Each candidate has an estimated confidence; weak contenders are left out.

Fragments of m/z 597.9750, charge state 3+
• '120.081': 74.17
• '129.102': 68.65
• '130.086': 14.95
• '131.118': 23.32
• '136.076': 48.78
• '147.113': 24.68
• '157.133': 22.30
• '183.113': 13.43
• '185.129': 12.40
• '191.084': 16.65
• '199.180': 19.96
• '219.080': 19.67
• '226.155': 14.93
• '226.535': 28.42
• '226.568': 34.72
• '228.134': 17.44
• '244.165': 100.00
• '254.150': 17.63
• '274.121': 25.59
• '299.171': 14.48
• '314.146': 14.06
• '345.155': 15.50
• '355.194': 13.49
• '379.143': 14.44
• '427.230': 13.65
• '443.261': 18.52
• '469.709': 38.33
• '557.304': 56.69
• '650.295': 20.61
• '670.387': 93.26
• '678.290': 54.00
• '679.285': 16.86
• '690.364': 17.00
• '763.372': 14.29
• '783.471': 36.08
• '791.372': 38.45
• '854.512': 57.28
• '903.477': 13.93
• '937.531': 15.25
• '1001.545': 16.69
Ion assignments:
imm. F: 120.081
y1-H2O: 129.102
y1-NH3: 130.086
y1: 147.113
internal-AL-CO: 157.133
internal-AL: 185.129
internal-M(ox)A-CO: 191.084
internal-M(ox)A: 219.080
y2-H2O: 226.155
internal-LN: 228.134
y2: 244.165
b2: 274.121
internal-LNA: 299.171
internal-NAQ: 314.146
b3: 345.155
y3-NH3: 355.194
internal-C(cam)AF: 379.143
internal-LNAQ: 427.230
y4: 443.261
y5: 557.304
a6: 650.295
y6: 670.387
b6: 678.290
y7: 783.471
b7: 791.372
y8: 854.512
y9: 1001.545
Call: IC(cam)AFEGIM(ox)ALLNAQPK (high)
Elemental formula: C79H130N20O23S2
Error: -1.5 ppm
Share of listed intensity explained: 75%
Bond coverage: 11 of 15
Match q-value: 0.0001
Measured neutral mass: 1790.903 Da
Order not shown by the fragments: I1-C2, F4-G6, A13-Q14

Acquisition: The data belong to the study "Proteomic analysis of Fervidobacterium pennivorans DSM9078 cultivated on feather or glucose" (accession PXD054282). This sample is of Fervidobacterium pennivorans DSM 9078 origin. Recorded for this sample: strain: DSM 9078; genome: CP003260. Proteolysis was carried out with trypsin. Mass spectrometer used: Orbitrap Exploris 480.